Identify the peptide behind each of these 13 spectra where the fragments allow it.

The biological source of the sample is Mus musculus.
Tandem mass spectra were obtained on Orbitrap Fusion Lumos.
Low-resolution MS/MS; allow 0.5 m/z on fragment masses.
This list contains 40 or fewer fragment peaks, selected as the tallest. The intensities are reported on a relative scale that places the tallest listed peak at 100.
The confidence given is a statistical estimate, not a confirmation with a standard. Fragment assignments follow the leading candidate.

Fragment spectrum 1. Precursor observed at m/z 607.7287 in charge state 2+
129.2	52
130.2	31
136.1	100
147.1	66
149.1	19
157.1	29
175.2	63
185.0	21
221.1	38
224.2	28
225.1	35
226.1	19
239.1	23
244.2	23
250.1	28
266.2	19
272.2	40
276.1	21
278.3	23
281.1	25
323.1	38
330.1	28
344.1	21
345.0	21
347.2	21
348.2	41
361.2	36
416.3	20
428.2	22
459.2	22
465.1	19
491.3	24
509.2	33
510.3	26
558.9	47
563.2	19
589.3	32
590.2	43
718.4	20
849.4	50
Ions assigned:
175.2  y1+
361.2  y3+
590.2  y5+
718.4  y6+
849.4  y7+
157.1  y1-H2O+
344.1  y3-NH3+
459.2  y4-NH3+
348.2  b3-H2O+
558.9  p-H3PO4++
Match: S(ph)PTMQNDGER, 70% / SPT(ph)MQNDGER, 25%

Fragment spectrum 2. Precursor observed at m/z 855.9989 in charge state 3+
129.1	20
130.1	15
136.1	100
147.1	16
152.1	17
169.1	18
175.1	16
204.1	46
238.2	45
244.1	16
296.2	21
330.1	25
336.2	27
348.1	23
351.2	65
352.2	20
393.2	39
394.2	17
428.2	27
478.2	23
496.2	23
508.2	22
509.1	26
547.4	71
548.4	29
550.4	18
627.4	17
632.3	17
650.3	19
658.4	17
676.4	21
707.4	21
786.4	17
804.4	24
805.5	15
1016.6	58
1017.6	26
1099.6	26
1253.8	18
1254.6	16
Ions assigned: none
Match: no peptide assigned

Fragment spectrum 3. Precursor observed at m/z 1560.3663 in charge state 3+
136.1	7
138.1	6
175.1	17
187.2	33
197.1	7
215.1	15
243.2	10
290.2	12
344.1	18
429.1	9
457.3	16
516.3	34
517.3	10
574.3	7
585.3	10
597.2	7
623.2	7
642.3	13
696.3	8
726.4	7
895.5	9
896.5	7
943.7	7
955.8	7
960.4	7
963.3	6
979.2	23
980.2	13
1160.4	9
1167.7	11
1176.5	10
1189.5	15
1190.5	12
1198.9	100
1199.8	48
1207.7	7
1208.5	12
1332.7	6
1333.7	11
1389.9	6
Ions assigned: none
Match: unknown

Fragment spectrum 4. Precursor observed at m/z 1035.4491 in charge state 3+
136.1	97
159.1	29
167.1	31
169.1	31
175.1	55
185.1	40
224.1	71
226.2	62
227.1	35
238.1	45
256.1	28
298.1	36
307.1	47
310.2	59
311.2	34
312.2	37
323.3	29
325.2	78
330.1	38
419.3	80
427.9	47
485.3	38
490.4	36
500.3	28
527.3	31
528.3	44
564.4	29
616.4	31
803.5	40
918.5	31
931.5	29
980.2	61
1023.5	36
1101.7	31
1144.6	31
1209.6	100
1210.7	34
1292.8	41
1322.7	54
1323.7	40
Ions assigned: none
Match: unidentified

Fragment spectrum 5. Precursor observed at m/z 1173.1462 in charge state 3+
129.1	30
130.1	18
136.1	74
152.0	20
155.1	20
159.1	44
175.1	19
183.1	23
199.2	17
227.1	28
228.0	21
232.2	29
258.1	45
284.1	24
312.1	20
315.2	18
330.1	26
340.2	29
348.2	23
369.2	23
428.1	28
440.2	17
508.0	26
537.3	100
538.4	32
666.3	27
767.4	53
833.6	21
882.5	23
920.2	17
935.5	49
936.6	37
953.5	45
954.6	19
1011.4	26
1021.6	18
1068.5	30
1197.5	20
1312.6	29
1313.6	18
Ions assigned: none
Match: unassigned

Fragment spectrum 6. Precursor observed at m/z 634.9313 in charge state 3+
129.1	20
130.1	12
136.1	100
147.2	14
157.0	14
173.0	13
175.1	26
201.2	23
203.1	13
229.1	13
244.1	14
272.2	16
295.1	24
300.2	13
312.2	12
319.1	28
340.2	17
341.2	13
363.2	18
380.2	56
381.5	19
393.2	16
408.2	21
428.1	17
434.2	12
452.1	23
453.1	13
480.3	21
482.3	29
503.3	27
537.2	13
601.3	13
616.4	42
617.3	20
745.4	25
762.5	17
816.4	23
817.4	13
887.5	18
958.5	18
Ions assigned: none
Match: no peptide assigned

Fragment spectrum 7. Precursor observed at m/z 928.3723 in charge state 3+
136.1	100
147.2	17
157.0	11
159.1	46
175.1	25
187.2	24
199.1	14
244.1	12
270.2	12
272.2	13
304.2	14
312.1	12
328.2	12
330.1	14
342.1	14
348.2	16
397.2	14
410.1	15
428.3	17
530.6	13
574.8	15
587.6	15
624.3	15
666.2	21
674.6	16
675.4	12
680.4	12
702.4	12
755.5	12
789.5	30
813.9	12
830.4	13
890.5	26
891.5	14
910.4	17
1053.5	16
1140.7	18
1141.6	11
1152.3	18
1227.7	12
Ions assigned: none
Match: none found

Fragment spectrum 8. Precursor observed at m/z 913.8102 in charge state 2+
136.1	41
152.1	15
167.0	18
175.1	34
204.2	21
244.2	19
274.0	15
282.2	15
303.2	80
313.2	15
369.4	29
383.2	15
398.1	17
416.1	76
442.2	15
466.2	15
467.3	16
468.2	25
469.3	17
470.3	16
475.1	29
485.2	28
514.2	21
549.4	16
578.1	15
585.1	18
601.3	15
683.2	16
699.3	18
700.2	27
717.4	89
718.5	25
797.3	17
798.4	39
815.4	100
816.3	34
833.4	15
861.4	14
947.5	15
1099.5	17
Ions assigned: none
Match: unknown

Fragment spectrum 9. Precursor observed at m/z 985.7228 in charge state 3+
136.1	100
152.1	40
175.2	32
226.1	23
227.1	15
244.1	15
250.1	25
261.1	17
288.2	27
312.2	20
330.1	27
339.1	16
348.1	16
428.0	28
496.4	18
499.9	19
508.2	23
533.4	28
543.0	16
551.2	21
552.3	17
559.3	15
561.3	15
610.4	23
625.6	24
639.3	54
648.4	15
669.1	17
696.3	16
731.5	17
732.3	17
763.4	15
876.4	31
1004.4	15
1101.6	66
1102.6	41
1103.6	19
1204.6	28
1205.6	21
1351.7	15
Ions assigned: none
Match: unknown

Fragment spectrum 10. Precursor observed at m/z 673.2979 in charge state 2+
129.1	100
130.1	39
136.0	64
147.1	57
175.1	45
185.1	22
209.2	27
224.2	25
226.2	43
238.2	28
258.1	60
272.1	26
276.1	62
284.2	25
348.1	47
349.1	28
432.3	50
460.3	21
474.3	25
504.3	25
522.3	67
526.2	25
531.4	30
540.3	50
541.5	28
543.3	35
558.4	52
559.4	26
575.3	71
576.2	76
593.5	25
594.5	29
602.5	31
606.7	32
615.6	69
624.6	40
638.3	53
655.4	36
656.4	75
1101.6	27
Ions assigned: none
Match: unassigned

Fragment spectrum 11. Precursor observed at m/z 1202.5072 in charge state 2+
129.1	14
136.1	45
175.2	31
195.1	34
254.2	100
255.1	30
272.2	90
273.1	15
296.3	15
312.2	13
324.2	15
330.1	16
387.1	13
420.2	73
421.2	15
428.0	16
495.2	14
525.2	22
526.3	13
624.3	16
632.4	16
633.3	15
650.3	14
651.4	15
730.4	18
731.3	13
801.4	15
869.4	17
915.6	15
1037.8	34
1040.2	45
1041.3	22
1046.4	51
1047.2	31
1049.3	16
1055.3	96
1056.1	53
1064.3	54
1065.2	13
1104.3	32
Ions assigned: none
Match: no reliable match

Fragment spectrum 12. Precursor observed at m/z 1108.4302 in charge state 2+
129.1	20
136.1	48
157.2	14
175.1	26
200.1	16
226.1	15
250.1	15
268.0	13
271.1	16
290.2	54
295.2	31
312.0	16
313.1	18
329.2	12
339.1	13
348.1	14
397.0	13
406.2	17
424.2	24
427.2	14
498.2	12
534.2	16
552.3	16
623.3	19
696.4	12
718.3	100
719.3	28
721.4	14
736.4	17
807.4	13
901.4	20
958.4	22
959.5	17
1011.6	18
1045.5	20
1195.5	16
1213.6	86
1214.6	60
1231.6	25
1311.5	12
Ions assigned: none
Match: no confident match

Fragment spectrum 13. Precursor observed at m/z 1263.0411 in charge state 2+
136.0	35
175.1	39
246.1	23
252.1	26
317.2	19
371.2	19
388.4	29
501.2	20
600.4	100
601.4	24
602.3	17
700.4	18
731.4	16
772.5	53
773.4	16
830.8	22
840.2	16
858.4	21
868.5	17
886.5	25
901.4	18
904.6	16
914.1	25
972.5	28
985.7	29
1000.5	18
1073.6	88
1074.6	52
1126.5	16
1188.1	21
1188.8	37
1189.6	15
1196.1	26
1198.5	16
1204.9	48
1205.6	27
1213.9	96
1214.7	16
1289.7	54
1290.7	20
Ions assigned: none
Match: no peptide assigned